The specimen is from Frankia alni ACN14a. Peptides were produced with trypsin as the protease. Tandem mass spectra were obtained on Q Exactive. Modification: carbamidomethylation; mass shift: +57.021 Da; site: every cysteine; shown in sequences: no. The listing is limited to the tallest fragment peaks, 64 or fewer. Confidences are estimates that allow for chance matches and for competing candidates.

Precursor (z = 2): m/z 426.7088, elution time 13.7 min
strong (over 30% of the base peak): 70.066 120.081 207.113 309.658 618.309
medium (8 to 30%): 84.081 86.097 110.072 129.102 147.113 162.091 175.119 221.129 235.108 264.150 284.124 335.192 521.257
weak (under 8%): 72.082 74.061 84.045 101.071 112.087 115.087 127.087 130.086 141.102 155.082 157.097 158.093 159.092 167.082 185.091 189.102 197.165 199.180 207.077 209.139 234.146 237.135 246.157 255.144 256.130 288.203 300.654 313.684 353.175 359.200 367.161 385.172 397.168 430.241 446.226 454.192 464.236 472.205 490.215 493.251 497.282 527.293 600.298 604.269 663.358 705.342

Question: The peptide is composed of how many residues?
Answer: Length: 8 residues.

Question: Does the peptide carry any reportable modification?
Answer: No modifications to list.

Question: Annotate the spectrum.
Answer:
309.658 → y6++
120.081 → immonium F
207.113 → a2+
618.309 → y6+
70.066 → immonium P
521.257 → y5+
235.108 → b2+
129.102 → y1-H2O+
84.081 → immonium K-NH3
147.113 → y1+
335.192 → y3+
284.124 → int(PGE)
385.172 → int(PGET)
130.086 → y1-NH3+
155.082 → int(PG)
234.146 → y2+
600.298 → y6-H2O+
300.654 → y6-H2O++
472.205 → int(PGETS)
74.061 → immonium T
353.175 → y7++
464.236 → y4+
167.082 → int(SP-H2O)
446.226 → y4-H2O+
157.097 → int(SP-CO)
84.045 → immonium E-H2O
185.091 → int(SP)
705.342 → y7+
127.087 → int(PG-CO)

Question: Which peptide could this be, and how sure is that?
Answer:
1) FSPGETSK 99%

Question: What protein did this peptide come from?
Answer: Phosphoglycerate kinase (pgk, Q0RH06), residues 125 to 132.

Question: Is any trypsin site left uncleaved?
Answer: No.